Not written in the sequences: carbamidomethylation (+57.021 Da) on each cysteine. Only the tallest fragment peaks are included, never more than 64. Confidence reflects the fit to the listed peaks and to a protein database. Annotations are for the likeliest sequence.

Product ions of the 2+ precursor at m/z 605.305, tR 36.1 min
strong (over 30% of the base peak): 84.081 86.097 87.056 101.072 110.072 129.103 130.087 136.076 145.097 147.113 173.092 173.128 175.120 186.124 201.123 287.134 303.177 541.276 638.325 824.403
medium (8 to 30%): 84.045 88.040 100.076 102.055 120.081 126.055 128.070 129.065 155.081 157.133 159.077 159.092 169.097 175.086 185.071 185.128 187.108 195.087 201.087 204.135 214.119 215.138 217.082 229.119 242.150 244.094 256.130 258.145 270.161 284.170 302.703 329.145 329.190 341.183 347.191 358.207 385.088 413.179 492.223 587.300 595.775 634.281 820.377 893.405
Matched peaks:
147.113 → y1 +K
284.170 → y2 +H
541.276 → y4 +EQ
638.325 → y5 +P
824.403 → y6 +W
173.092 → b2 +TA
287.134 → b3 +N
129.103 → y1-H2O
130.087 → y1-NH3
155.081 → b2-H2O
145.097 → a2
413.179 → WPE internal
492.223 → PEQH internal
84.045 → E-H2O immonium
84.081 → K-NH3 immonium
87.056 → N immonium
101.072 → Q immonium
102.055 → E immonium
110.072 → H immonium
159.092 → W immonium
Top candidate: TANVWPEQHK
Chance of being right: 0.99
Lower-ranked matches: none found
Molecular formula: C54H80N16O16 | Share of listed intensity explained: 47% | Bonds covered: 7 of 9 | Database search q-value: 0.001 | Protein: GILT-like protein F37H8.5 (F37H8.5, O17861) | Observed mass: 1208.595 Da | Peptide ends: one end was not made by the enzyme

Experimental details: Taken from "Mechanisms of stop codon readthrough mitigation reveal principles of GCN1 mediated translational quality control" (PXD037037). The study's record names Caenorhabditis elegans and Homo sapiens. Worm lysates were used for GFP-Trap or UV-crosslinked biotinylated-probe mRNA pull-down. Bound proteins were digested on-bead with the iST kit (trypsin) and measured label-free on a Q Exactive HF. The sample was digested using trypsin. Run on Q Exactive HF, fragmented with HCD.